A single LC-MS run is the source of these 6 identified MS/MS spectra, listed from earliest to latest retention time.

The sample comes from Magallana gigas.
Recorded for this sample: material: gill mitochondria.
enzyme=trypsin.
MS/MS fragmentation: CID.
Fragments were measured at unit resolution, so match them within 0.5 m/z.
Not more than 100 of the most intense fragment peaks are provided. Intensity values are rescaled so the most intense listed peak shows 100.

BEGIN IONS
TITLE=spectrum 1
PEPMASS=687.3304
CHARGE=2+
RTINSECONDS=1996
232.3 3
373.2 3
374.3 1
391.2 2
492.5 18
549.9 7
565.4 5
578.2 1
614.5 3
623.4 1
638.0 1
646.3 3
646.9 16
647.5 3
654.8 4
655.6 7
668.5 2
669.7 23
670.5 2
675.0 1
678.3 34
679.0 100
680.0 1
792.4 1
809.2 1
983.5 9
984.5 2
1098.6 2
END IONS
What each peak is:
  565.4 y4
  983.5 y8
  492.5 y8(2+)
  1098.6 y9 +N[Deamidated]
  549.9 y9(2+)
  391.2 b3 +QFN[Deamidated]
  373.2 b3-H2O
  678.3 precursor-H2O(2+)
  984.5 y8 iso1
Sequence: QFN[Deamidated]GM[Oxidation]VDVYRK
Assignment confidence: 99%
Mods: deamidation on N3 and oxidation on M5
Monoisotopic mass: 1372.6445 Da

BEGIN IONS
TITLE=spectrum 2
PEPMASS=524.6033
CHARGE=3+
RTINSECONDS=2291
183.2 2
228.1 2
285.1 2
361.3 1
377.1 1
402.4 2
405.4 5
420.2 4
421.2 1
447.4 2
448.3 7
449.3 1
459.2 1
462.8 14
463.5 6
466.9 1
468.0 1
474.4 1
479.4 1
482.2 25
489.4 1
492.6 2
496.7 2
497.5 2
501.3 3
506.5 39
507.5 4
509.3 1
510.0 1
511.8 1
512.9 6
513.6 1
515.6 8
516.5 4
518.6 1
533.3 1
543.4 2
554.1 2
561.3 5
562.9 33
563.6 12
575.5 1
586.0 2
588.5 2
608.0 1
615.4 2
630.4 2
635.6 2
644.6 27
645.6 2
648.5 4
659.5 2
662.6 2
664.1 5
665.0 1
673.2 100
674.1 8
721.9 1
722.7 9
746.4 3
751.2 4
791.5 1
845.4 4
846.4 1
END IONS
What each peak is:
  501.3 y4
  405.4 y7(2+) +GHN
  462.8 y8(2+) +N[Deamidated]
  506.5 y9(2+) +S
  562.9 y10(2+) +L
  644.6 y11(2+) +Y
  673.2 y12(2+) +G
  722.7 y13(2+) +V
  482.2 y13(3+)
  751.2 y14(2+) +G
  228.1 b3 +AGV
  285.1 b4 +G
  448.3 b5 +Y
  561.3 b6 +L
  648.5 b7 +S
  449.3 b5 iso1
Sequence: AGVGYLSN[Deamidated]GHNVVQR
Assignment confidence: 95%
Mods: deamidation on N8
Monoisotopic mass: 1570.7852 Da

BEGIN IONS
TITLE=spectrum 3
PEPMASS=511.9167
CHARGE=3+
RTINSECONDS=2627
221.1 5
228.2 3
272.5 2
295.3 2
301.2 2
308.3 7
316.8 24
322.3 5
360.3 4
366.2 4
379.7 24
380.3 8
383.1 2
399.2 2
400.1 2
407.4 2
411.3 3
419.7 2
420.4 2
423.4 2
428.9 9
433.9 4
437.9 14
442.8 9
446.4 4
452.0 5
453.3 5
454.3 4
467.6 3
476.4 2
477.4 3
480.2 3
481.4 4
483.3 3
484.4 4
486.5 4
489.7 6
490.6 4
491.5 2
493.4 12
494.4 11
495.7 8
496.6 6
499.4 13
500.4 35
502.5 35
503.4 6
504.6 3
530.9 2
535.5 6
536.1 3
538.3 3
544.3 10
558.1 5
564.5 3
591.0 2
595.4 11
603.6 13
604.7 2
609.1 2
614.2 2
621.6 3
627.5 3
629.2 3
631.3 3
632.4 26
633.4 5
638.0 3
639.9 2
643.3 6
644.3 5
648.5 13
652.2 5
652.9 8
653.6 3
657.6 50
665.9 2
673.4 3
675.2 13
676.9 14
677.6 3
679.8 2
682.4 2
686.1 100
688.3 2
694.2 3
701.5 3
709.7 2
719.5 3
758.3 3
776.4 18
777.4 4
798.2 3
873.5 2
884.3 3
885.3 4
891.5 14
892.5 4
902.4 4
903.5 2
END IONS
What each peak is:
  535.5 y4
  632.4 y5 +P
  316.8 y5(2+)
  719.5 y6 +S
  776.4 y7 +G
  891.5 y8 +N[Deamidated]
  657.6 y12(2+)
  686.1 y13(2+) +G
  221.1 b2 +YG
  544.3 b5 +GEH
  643.3 b6 +V
  758.3 b7 +N[Deamidated]
  379.7 b7(2+)
  902.4 b9 +GS
  500.4 b10(2+) +P
  648.5 y12-H2O(2+)
  676.9 y13-H2O(2+)
  442.8 b9-H2O(2+)
  633.4 y5 iso1
  777.4 y7 iso1
  892.5 y8 iso1
  903.5 b9 iso1
Sequence: YGGEHVN[Deamidated]GSPFQLK
Assignment confidence: 99%
Mods: deamidation on N7
Monoisotopic mass: 1532.7260 Da

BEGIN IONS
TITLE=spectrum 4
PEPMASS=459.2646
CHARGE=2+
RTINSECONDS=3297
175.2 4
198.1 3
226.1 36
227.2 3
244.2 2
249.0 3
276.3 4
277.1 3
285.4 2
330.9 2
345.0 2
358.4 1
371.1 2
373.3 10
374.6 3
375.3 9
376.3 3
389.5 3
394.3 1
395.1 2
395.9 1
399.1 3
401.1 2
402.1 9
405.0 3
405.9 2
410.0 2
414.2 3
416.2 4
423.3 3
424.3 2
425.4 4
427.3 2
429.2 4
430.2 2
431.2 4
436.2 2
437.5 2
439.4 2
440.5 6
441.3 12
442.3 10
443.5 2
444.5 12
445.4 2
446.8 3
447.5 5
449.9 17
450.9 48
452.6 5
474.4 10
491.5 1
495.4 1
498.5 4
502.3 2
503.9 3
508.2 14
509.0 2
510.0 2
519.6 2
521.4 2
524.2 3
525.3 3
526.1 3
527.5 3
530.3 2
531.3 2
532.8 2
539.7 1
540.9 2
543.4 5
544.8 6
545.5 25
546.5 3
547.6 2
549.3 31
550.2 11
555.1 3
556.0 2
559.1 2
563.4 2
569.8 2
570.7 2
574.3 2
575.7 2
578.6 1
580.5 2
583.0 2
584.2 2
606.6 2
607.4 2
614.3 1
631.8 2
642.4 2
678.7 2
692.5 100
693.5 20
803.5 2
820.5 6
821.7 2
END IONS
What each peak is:
  175.2 y1 +R
  276.3 y2 +T
  375.3 y3 +V
  474.4 y4 +V
  545.5 y5 +A
  692.5 y6 +F
  820.5 y7 +Q
  226.1 b2 +PQ
  373.3 b3 +F
  444.5 b4 +A
  543.4 b5 +V
  642.4 b6 +V
  427.3 b4-NH3
  198.1 a2
  376.3 y3 iso1
  445.4 b4 iso1
  546.5 y5 iso1
  693.5 y6 iso1
  821.7 y7 iso1
Sequence: PQFAVVTR
Assignment confidence: 99%
Mods: none
Monoisotopic mass: 916.5131 Da

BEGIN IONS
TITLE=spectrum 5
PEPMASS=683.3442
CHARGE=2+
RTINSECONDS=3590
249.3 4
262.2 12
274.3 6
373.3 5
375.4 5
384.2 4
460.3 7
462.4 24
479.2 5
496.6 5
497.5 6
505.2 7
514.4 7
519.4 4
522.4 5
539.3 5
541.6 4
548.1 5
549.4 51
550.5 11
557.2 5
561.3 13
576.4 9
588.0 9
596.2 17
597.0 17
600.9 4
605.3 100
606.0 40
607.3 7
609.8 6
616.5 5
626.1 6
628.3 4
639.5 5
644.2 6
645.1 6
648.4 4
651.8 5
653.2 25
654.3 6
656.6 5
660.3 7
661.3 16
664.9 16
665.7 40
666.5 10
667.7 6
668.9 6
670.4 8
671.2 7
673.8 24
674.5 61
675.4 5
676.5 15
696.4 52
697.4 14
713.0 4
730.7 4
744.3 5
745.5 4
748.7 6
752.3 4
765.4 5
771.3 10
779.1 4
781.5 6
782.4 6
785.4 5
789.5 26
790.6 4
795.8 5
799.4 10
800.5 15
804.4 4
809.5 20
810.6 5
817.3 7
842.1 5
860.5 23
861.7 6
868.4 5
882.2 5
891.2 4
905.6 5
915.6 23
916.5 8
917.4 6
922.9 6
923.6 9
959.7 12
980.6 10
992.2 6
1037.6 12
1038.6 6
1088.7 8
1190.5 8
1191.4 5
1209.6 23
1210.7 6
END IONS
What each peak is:
  262.2 y2 +SR
  375.4 y3 +L
  462.4 y4 +S
  549.4 y5 +S
  696.4 y6 +F
  809.5 y7 +L
  923.6 y8 +N
  980.6 y9 +G
  1037.6 y10 +G
  1209.6 y12 +N[Deamidated]G
  605.3 y12(2+)
  557.2 b7
  670.4 b8 +L
  905.6 y8-H2O
  799.4 b9-H2O
  789.5 a9
  674.5 precursor-H2O(2+)
  550.5 y5 iso1
  697.4 y6 iso1
  810.6 y7 iso1
  1038.6 y10 iso1
  1210.7 y12 iso1
Sequence: GVN[Deamidated]GGGNLFSSLSR
Assignment confidence: 95%
Mods: deamidation on N3
Monoisotopic mass: 1364.6684 Da

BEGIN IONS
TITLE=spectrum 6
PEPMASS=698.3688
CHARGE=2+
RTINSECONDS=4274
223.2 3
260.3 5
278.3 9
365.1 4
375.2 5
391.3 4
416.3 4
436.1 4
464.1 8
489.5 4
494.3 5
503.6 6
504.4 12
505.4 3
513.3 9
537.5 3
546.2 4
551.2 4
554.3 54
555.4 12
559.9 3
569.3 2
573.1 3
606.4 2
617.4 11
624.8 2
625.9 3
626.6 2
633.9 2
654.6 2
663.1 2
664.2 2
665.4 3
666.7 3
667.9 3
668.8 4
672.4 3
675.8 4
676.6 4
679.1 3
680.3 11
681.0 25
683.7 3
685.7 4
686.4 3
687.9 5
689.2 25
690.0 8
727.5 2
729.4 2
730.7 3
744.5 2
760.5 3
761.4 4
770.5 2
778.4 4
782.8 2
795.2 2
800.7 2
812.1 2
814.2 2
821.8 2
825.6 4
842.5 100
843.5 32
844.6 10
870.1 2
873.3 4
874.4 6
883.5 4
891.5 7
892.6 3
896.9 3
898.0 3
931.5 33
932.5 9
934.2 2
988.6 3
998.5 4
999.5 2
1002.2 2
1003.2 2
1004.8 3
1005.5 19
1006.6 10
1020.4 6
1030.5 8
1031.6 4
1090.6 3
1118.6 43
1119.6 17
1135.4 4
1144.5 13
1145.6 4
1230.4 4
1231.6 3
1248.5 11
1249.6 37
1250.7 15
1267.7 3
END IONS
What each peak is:
  260.3 y2 +LK
  375.2 y3 +D
  504.4 y4 +E
  617.4 y5 +L
  931.5 y8 +SNL
  1030.5 y9 +V
  1144.5 y10 +N
  365.1 b3 +SYN
  464.1 b4 +V
  551.2 b5 +S
  665.4 b6 +N
  778.4 b7 +L
  891.5 b8 +L
  1020.4 b9 +E
  1135.4 b10 +D
  1248.5 b11 +L
  761.4 b7-NH3
  873.3 b8-H2O
  874.4 b8-NH3
  1118.6 b10-NH3
  223.2 a2
  436.1 a4
  505.4 y4 iso1
  892.6 b8 iso1
  932.5 y8 iso1
  1031.6 y9 iso1
  1119.6 b10-NH3 iso1
  1145.6 y10 iso1
Sequence: SYNVSNLLEDLK selected as M+1
Assignment confidence: 90%
Mods: none
Monoisotopic mass: 1393.7089 Da